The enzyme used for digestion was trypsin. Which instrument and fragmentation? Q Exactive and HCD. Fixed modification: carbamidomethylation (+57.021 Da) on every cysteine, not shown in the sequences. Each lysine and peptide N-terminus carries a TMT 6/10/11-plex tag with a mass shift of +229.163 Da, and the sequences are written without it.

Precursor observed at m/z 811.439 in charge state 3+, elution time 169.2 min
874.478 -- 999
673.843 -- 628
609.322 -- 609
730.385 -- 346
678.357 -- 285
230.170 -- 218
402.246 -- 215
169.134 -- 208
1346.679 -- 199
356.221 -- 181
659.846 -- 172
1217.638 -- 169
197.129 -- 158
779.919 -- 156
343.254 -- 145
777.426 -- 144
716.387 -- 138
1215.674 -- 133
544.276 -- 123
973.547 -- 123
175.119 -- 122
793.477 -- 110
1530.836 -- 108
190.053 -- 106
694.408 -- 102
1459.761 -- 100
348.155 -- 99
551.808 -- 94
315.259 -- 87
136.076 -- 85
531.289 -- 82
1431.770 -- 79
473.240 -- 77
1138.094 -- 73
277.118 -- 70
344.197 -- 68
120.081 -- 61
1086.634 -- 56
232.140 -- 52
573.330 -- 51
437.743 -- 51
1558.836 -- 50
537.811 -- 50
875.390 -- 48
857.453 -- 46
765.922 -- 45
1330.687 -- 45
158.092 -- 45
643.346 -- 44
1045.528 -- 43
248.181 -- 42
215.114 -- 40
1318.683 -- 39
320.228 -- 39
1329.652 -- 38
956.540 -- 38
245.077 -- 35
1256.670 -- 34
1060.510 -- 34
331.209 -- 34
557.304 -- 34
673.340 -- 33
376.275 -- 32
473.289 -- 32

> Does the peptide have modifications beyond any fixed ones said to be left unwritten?
No, none.

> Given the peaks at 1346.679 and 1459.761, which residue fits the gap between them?
The gap equals 113.082 and corresponds to leucine or isoleucine (L/I), which has a residue mass of 113.084.

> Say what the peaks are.
175.119 is y1 +R | 232.140 is y2 +G | 331.209 is y3 +V | 402.246 is y4 +A | 531.289 is y5 +E | 678.357 is y6 +F | 777.426 is y7 +V | 874.478 is y8 +P | 437.743 is y8 2+ | 973.547 is y9 +V | 1086.634 is y10 +L | 1215.674 is y11 +E | 1045.528 is y18 2+ | 343.254 is b1 +I | 356.221 is b4 2+ +PRD | 551.808 is b7 2+ +VYE | 1217.638 is b8 +D | 609.322 is b8 2+ | 1346.679 is b9 +E | 673.843 is b9 2+ | 1459.761 is b10 +L | 730.385 is b10 2+ | 1558.836 is b11 +V | 779.919 is b11 2+ | 158.092 is y1-NH3 | 215.114 is y2-NH3 | 857.453 is y8-NH3 | 694.408 is b4-NH3 | 793.477 is b5-NH3 | 956.540 is b6-NH3 | 1329.652 is b9-NH3 | 315.259 is a1 | 1318.683 is a9 | 1431.770 is a10 | 1530.836 is a11 | 169.134 is internal VP-CO | 197.129 is internal VP | 245.077 is internal ED | 277.118 is internal FE | 344.197 is internal PVF | 348.155 is internal FEA | 473.240 is internal PVFE | 544.276 is internal PVFEA | 643.346 is internal PVFEAV | 120.081 is imm. F | 136.076 is imm. Y | 230.170 is whole tag

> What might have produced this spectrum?
1) IPRDVYEDELVPVFEAVGR (secure, 99%)